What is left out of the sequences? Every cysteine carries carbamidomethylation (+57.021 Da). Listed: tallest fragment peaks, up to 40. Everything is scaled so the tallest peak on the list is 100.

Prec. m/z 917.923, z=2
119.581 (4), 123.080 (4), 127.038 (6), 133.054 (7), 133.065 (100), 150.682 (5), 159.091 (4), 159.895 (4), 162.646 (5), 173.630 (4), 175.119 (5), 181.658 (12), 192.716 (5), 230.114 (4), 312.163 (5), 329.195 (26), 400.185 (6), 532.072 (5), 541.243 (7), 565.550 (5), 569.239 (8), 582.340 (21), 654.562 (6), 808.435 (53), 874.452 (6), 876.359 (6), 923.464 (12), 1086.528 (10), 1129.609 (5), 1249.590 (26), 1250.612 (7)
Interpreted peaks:
m/z 175.12: y1 +R
m/z 329.20: y3 +PG
m/z 582.34: y6 +PGV
m/z 808.44: y8 +PE
m/z 923.46: y9 +D
m/z 1086.53: y10 +Y
m/z 1249.59: y11 +Y
m/z 569.24: b5-NH3
m/z 400.19: DANV internal
m/z 159.09: Imm-W
Best candidate: WDANVYYDPEPGVPGR
Chance of being right: 0.90
Other contenders: -
PTMs: none; Monoisotopic mass: 1833.8322 Da; Bonds covered: 7 of 15; Taxon: Mycobacterium tuberculosis; Neutral mass: 1833.831 Da; Stretches of unproven order: W1-V5, P9-E10, P11-V13, P14-G15

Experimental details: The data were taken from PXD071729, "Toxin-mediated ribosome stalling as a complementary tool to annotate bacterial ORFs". Source species: Mycobacterium tuberculosis H37Rv. The protein sample was treated with trypsin for digestion. Run on Orbitrap Eclipse.